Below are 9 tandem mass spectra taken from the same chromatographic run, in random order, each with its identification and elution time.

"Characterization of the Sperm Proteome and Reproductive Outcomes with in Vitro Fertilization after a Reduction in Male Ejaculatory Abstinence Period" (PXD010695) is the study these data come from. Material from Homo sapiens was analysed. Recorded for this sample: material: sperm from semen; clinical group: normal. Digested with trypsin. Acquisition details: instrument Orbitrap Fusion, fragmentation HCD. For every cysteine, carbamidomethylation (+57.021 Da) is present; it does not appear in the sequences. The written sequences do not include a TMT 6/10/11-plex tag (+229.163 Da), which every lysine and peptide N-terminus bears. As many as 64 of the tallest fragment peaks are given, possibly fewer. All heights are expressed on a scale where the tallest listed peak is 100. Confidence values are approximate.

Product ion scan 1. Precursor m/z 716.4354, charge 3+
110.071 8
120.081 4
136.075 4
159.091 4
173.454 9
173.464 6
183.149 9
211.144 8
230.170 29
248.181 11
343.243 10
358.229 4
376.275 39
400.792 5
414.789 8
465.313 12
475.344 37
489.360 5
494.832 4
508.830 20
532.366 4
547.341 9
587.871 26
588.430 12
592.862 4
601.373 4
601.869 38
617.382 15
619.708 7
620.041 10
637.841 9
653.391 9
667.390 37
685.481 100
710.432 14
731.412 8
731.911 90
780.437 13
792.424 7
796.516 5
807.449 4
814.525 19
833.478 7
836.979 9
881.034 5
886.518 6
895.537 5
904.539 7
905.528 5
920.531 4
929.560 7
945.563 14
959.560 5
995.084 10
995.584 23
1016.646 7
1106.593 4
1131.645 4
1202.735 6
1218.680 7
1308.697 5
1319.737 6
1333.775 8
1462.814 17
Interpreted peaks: 685.481 -> y(4) | 731.911 -> b(8)^2 | 376.275 -> y(1) | 601.869 -> b(6)^2 | 667.390 -> b(7)^2 | 475.344 -> y(2) | 230.170 -> cleaved tag | 508.830 -> b(5)^2 | 814.525 -> y(5) | 1462.814 -> b(8) | 945.563 -> y(6) | 710.432 -> p-H2O^3 | 780.437 -> b(9)^2 | 465.313 -> b(4)^2 | 588.430 -> y(3) | 343.243 -> y(4)^2 | 836.979 -> b(10)^2 | 183.149 -> internal-PI-CO | 1333.775 -> b(7) | 211.144 -> internal-PI | 414.789 -> b(3)^2 | 1016.646 -> b(5) | 1218.680 -> y(8) | 1202.735 -> b(6) | 886.518 -> b(11)^2 | 796.516 -> y(5)-H2O | 895.537 -> y(11)^2 | 592.862 -> b(6)-H2O^2 | 358.229 -> b(1) | 159.091 -> immonium W | 1131.645 -> y(7)
ID: QKITSWMEPIVK
Match confidence: 99%
Could also be: n/a
Retention time: 28.4 min

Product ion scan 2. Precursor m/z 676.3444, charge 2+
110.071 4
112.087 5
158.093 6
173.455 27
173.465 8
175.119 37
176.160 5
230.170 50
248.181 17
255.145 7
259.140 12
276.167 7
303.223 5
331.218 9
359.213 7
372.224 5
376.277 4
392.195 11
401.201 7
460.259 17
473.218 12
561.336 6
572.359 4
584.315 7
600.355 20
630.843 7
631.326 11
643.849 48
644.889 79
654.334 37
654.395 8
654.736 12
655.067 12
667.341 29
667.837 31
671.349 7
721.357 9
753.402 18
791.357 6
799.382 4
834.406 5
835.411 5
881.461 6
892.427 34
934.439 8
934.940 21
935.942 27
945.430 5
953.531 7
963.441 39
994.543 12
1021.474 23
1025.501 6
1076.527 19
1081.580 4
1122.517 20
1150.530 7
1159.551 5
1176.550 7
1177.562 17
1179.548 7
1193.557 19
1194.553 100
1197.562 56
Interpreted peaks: 230.170 -> cleaved tag | 963.441 -> b(7) | 175.119 -> y(1) | 892.427 -> y(8) | 667.837 -> p-NH3^2 | 667.341 -> p-H2O^2 | 1021.474 -> y(9) | 1076.527 -> b(8) | 460.259 -> b(2) | 259.140 -> y(2)-NH3 | 631.326 -> b(4) | 331.218 -> b(1) | 276.167 -> y(2) | 158.093 -> y(1)-NH3 | 791.357 -> b(5) | 561.336 -> y(5) | 372.224 -> y(3)-NH3 | 945.430 -> b(7)-H2O | 835.411 -> y(7) | 112.087 -> immonium R-NH3 | 303.223 -> a(1)
ID: TEGNCTALTR
Match confidence: 99%
Could also be: n/a
Another precursor seems to contribute: ELQPQQQPR (2+, m/z 676.88): 600.355 -> b(3) | 753.402 -> y(6) | 881.461 -> y(7) | 953.531 -> b(6) | 994.543 -> y(8) | 1081.580 -> b(7)
Retention time: 13.0 min

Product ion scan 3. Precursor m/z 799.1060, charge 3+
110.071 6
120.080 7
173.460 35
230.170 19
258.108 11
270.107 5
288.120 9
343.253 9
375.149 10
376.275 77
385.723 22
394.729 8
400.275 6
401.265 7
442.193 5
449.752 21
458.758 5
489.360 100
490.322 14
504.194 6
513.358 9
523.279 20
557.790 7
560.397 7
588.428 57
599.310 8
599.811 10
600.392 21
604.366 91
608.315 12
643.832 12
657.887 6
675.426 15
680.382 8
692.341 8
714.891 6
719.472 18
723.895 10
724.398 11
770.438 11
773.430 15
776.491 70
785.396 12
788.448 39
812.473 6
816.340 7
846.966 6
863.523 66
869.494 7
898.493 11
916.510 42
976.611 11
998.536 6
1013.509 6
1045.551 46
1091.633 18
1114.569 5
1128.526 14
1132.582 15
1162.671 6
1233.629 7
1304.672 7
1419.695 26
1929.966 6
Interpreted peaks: 489.360 -> y(2) | 604.366 -> b(3) | 376.275 -> y(1) | 776.491 -> y(5) | 863.523 -> y(6) | 588.428 -> y(3) | 1045.551 -> b(7) | 916.510 -> b(6) | 788.448 -> b(5) | 1419.695 -> b(11) | 230.170 -> cleaved tag | 1091.633 -> y(8) | 719.472 -> y(4) | 1132.582 -> b(8) | 490.322 -> b(2) | 258.108 -> internal-QE | 898.493 -> b(6)-H2O | 976.611 -> y(7) | 770.438 -> b(5)-H2O | 375.149 -> internal-STAD | 343.253 -> b(1) | 288.120 -> internal-TAD | 1304.672 -> b(10) | 120.080 -> immonium F | 1233.629 -> b(9) | 1162.671 -> y(9) | 442.193 -> internal-PSQE | 270.107 -> internal-TAD-H2O | 1114.569 -> b(8)-H2O
ID: IFNPSQESTADLSGMVLK
Match confidence: 99%
Could also be: n/a
Retention time: 32.6 min

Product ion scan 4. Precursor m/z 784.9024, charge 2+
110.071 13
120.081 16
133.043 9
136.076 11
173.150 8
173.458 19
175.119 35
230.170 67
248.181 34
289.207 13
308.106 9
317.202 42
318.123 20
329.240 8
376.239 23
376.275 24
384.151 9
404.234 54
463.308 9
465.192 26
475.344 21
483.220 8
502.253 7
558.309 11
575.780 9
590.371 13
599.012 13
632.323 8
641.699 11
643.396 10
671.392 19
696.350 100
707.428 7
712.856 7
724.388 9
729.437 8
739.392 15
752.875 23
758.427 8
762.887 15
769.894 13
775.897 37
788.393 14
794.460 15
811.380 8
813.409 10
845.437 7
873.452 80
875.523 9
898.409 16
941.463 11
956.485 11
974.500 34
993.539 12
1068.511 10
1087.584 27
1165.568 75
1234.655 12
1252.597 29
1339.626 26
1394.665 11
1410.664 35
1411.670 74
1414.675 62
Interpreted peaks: 696.350 -> y(5) | 873.452 -> b(7) | 1165.568 -> y(10) | 230.170 -> cleaved tag | 404.234 -> b(2) | 317.202 -> b(1) | 775.897 -> p-H2O^2 | 175.119 -> y(1) | 974.500 -> b(8) | 1252.597 -> y(11) | 1087.584 -> b(9) | 465.192 -> y(3)-NH3 | 376.239 -> a(2) | 318.123 -> y(2)-NH3 | 671.392 -> b(5) | 898.409 -> y(7) | 120.081 -> immonium F | 289.207 -> a(1) | 1234.655 -> b(10) | 558.309 -> b(4) | 956.485 -> b(8)-H2O | 1068.511 -> y(9) | 643.396 -> a(5) | 133.043 -> immonium C(cam) | 308.106 -> internal-FC | 758.427 -> b(6) | 811.380 -> y(6)
ID: SSPGLSDTIFCR
Match confidence: 99%
Could also be: n/a
Retention time: 25.1 min

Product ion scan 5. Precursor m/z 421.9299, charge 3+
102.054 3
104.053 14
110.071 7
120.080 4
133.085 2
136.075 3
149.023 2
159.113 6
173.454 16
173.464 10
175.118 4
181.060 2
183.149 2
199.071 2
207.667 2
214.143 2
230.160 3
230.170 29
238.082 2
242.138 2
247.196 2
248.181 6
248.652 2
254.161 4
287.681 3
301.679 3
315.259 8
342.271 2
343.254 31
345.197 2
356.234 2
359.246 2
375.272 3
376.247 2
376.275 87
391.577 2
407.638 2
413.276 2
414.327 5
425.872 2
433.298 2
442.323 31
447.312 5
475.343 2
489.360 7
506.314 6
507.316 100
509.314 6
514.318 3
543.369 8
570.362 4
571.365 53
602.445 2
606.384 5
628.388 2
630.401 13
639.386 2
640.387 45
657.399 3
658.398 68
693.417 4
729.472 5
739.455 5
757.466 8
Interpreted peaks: 507.316 -> y(2) | 376.275 -> y(1) | 658.398 -> b(4) | 571.365 -> b(3) | 640.387 -> b(4)-H2O | 442.323 -> b(2) | 343.254 -> b(1) | 230.170 -> cleaved tag | 104.053 -> immonium M | 630.401 -> a(4) | 315.259 -> a(1) | 543.369 -> a(3) | 757.466 -> b(5) | 606.384 -> y(3) | 414.327 -> a(2) | 729.472 -> a(5) | 739.455 -> b(5)-H2O | 254.161 -> y(2)^2 | 693.417 -> y(4) | 102.054 -> immonium E | 359.246 -> y(1)-NH3
ID: LVESVMK
Match confidence: 99%
Could also be: n/a
Retention time: 37.8 min

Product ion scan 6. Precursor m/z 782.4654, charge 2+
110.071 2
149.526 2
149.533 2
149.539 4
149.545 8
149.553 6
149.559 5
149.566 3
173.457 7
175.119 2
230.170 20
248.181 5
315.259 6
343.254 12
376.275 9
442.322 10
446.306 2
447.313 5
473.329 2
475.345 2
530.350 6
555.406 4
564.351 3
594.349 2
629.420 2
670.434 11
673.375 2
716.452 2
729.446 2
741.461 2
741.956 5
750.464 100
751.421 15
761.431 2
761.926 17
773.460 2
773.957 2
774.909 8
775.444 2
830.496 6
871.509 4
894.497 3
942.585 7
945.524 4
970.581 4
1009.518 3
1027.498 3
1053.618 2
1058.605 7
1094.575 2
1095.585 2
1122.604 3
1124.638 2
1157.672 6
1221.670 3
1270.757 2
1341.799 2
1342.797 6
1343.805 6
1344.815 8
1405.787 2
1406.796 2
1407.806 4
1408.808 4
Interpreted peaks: 750.464 -> p-CH4SO^2 | 230.170 -> cleaved tag | 343.254 -> b(1) | 670.434 -> b(4) | 442.322 -> b(2) | 376.275 -> y(1) | 942.585 -> a(7) | 1058.605 -> y(8)-CH4SO | 315.259 -> a(1) | 830.496 -> y(6)-CH4SO | 530.350 -> y(3)-CH4SO | 1157.672 -> y(9)-CH4SO | 447.313 -> y(2) | 945.524 -> y(7)-CH4SO | 555.406 -> b(3) | 871.509 -> b(6) | 970.581 -> b(7) | 1009.518 -> y(7) | 894.497 -> y(6) | 1221.670 -> y(9) | 1122.604 -> y(8) | 594.349 -> y(3) | 716.452 -> y(5)-CH4SO | 773.957 -> p-H2O^2 M+1 | 773.460 -> p-H2O^2 | 1053.618 -> b(8)-CH4SO | 629.420 -> y(4)-CH4SO
ID: IVLDNSVM(ox)AK
Match confidence: 99%
Could also be: n/a
Retention time: 23.1 min

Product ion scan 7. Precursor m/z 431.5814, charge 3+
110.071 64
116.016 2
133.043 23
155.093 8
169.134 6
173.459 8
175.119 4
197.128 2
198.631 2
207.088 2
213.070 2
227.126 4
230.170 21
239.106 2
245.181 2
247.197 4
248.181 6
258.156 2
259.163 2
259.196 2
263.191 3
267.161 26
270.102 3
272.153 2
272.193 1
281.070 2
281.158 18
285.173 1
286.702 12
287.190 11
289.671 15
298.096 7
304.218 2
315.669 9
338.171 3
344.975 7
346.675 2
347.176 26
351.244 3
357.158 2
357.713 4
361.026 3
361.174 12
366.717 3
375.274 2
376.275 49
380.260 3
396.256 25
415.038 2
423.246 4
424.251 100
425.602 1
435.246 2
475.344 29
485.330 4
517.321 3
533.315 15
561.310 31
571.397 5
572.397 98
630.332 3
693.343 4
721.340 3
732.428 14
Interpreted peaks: 424.251 -> b(2) | 572.397 -> y(3) | 110.071 -> immonium H | 376.275 -> y(1) | 561.310 -> b(3) | 475.344 -> y(2) | 396.256 -> a(2) | 133.043 -> immonium C(cam) | 230.170 -> cleaved tag | 281.158 -> b(3)^2 | 533.315 -> a(3) | 732.428 -> y(4) | 361.174 -> b(4)^2 | 286.702 -> y(3)^2 | 287.190 -> b(1) | 298.096 -> internal-HC | 169.134 -> internal-PV-CO | 693.343 -> a(4) | 721.340 -> b(4) | 366.717 -> y(4)^2 | 270.102 -> internal-HC-CO | 357.158 -> internal-CPV | 435.246 -> y(5)^2 | 272.153 -> b(3)-H2O^2 | 259.196 -> a(1) | 197.128 -> internal-PV
ID: GHHCPVK
Match confidence: 99%
Could also be: n/a
Retention time: 6.9 min

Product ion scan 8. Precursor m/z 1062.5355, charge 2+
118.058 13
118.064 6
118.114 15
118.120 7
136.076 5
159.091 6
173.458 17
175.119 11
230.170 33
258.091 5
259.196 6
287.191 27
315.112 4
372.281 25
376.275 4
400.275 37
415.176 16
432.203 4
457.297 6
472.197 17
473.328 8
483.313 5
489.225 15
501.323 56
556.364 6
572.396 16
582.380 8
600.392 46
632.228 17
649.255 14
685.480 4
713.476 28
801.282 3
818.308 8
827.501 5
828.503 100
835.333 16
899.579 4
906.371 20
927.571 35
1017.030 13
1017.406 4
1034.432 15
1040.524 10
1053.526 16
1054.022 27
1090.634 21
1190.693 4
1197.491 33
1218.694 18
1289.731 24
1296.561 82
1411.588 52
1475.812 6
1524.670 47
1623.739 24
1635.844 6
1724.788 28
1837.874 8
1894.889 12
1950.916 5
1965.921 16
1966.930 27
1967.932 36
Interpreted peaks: 828.503 -> b(6) | 1296.561 -> y(10) | 501.323 -> b(3) | 1411.588 -> y(11) | 1524.670 -> y(12) | 600.392 -> b(4) | 400.275 -> b(2) | 927.571 -> b(7) | 230.170 -> cleaved tag | 1197.491 -> y(9) | 713.476 -> b(5) | 1724.788 -> y(14) | 287.191 -> b(1) | 1054.022 -> p-NH3^2 | 372.281 -> a(2) | 1289.731 -> b(10) | 1623.739 -> y(13) | 1090.634 -> b(8) | 906.371 -> y(7) | 1218.694 -> b(9) | 472.197 -> y(4)-NH3 | 632.228 -> y(5)-NH3 | 572.396 -> a(4) | 835.333 -> y(6) | 1053.526 -> p-H2O^2 | 415.176 -> y(3)-NH3 | 489.225 -> y(4) | 1034.432 -> y(8) | 649.255 -> y(5) | 175.119 -> y(1) | 473.328 -> a(3) | 582.380 -> b(4)-H2O | 1837.874 -> y(15) | 818.308 -> y(6)-NH3 | 159.091 -> immonium W | 1475.812 -> b(11) | 1635.844 -> b(12) | 259.196 -> a(1) | 483.313 -> b(3)-H2O | 136.076 -> immonium Y | 258.091 -> internal-PC | 1017.406 -> y(8)-NH3 | 432.203 -> y(3) | 899.579 -> a(7) | 685.480 -> a(5) | 315.112 -> internal-CGP | 1190.693 -> a(9)
ID: GLTVIDVYQAWCGPCR
Match confidence: 99%
Could also be: n/a
Retention time: 34.1 min

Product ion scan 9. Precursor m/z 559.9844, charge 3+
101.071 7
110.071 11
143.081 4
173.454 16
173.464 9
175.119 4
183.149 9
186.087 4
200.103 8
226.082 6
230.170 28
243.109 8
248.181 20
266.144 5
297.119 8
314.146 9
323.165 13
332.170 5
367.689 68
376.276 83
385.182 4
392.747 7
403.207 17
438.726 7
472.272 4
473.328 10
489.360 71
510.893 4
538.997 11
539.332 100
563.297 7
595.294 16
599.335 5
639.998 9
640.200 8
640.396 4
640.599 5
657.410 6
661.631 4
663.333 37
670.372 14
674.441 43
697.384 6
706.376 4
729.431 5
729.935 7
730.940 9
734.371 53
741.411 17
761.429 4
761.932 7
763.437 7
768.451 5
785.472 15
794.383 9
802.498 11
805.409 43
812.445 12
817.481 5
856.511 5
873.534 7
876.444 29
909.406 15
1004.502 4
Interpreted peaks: 376.276 -> y(1) | 489.360 -> y(2) | 734.371 -> b(5) | 805.409 -> b(6) | 674.441 -> y(4) | 663.333 -> b(4) | 876.444 -> b(7) | 230.170 -> cleaved tag | 741.411 -> b(6)-CH4SO | 785.472 -> y(5)-NH3 | 670.372 -> b(5)-CH4SO | 812.445 -> b(7)-CH4SO | 802.498 -> y(5) | 314.146 -> internal-AQN | 243.109 -> internal-QN | 200.103 -> internal-AQ | 873.534 -> y(6) | 101.071 -> immonium Q | 657.410 -> y(4)-NH3 | 599.335 -> b(4)-CH4SO | 856.511 -> y(6)-NH3 | 186.087 -> internal-NA | 385.182 -> internal-AAQN | 143.081 -> internal-AA | 1004.502 -> b(8) | 706.376 -> a(5)
ID: M(ox)ATNAAAQNAIK
Match confidence: 99%
Could also be: n/a
Retention time: 15.6 min